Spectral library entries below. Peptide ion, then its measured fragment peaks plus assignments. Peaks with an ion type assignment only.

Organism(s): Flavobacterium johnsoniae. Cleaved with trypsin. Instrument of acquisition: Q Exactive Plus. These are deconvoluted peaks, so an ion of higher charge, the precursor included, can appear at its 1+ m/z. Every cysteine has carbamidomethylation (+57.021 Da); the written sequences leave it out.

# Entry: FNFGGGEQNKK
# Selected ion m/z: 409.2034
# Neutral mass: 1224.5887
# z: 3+
# m/z|I(rel) [%]|Annotation
120.08|100|immonium F
817.41|44|y8
760.40|17|y7
1061.50|17|y10-NH3
964.48|15|y9
262.12|10|b2
234.12|9|a2
245.09|8|b2-NH3
129.10|6|y1-H2O
147.11|6|y1
703.37|3|y6
205.10|3|internal FG
177.10|3|internal FG-CO
102.06|3|immonium E
130.09|3|y1-NH3
87.06|2|immonium N
517.31|2|y4
400.70|2|y8-NH3++
539.77|2|y10++
389.25|2|y3
101.07|2|immonium Q
352.19|1|y6++
800.39|1|y8-NH3
$$$$
Est. probability: 99%

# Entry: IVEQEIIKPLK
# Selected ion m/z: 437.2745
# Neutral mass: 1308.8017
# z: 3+
# m/z|I(rel) [%]|Annotation
185.16|100|a2
1079.65|82|y9-H2O
129.10|75|y1-H2O
357.25|71|y3
147.11|63|y1
950.60|61|y8-H2O
840.55|50|y7
240.10|41|internal EQ-H2O
598.43|40|y5
485.35|40|y4
711.51|39|y6
369.14|35|internal EQE-H2O
201.12|27|internal VE-CO
130.09|26|y1-NH3
598.87|25|y10++
213.16|25|b2
258.11|22|internal EQ
1097.66|21|y9
229.12|17|internal VE
102.06|17|immonium E
101.07|14|immonium Q
260.20|13|y2
387.15|12|internal EQE
242.19|12|y2-H2O
951.58|11|y8-NH3
484.81|9|y8++
968.62|9|y8
$$$$
Est. probability: 99%